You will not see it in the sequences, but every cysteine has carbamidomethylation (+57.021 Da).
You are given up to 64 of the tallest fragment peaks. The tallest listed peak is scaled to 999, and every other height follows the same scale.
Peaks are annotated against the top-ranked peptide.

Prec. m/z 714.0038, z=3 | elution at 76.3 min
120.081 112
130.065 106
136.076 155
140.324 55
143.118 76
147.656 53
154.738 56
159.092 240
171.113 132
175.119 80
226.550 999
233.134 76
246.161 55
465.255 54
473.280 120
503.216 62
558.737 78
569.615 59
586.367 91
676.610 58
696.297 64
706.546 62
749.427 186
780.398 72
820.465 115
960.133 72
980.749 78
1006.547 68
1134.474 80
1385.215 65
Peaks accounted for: y(1)+ +R (175.119), y(4)+ +LQG (473.280), y(5)+ +I (586.367), y(6)+ +Y (749.427), y(7)+ +A (820.465), y(8)+ +W (1006.547), b(8)++ (503.216), b(9)+ +E (1134.474), b(11)++ +WA (696.297), b(9)-H2O++ (558.737), imm Y (136.076), imm W (159.092)
Sequences that fit:
#1 DLHWHNDSEWAYILQGR, probability 90%
Mods: none | Elemental formula: C97H134N28O28 | Monoisotopic mass: 2138.9922 Da | Precursor mass error: -1.2 ppm | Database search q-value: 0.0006 | Neutral mass: 2138.990 Da | Order not shown by the fragments: D1-S8, L14-G16

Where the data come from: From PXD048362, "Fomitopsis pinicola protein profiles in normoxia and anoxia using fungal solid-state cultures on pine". The sample was sourced from Fomitopsis pinicola. Proteins were digested with trypsin. Mass spectrometer: Orbitrap Exploris 480.